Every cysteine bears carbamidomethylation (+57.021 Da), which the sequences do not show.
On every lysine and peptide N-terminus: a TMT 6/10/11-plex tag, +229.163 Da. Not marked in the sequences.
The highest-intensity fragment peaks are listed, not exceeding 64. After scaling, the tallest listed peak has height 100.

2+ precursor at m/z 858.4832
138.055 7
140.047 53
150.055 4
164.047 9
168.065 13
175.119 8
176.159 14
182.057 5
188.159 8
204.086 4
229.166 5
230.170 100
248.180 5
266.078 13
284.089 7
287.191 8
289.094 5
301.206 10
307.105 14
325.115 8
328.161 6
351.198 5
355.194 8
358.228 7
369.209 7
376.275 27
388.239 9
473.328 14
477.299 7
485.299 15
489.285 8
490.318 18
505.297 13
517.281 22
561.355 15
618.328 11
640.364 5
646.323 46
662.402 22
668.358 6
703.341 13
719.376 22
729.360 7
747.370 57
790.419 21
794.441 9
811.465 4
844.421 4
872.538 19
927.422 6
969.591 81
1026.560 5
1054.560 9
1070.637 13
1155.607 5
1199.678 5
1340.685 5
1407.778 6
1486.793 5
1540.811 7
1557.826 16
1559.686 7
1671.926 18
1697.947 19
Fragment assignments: 376.275 (y1), 490.318 (y2), 561.355 (y3), 662.402 (y4), 872.538 (y6), 969.591 (y7), 485.299 (y7++), 1070.637 (y8), 1199.678 (y9), 287.191 (b1), 388.239 (b2), 517.281 (b3), 646.323 (b4), 747.370 (b5), 844.421 (b6), 1054.560 (b8), 1155.607 (b9), 1340.685 (b11), 729.360 (b5-H2O), 489.285 (a3), 618.328 (a4), 719.376 (a5), 1026.560 (a8), 230.170 (whole tag)
Peptide call: GTEETPPITANK
Estimated probability: 99%
Other candidates: none close
PTMs: only the fixed ones | Calculated monoisotopic mass: 1714.9507 Da | Precursor mass error: +0.7 ppm | Share of listed intensity explained: 57% | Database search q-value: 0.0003 | From protein: Small acidic protein-like domain-containing protein (NEMVEDRAFT_v1g238943, A7RKJ8) | Organism: Nematostella vectensis | Measured neutral mass: 1714.952 Da

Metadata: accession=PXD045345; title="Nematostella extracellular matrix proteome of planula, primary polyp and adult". This sample is of Nematostella vectensis origin. Sample conditions: material: decellularized mesoglea (extracellular matrix). Digest: trypsin. Instrument | Q Exactive.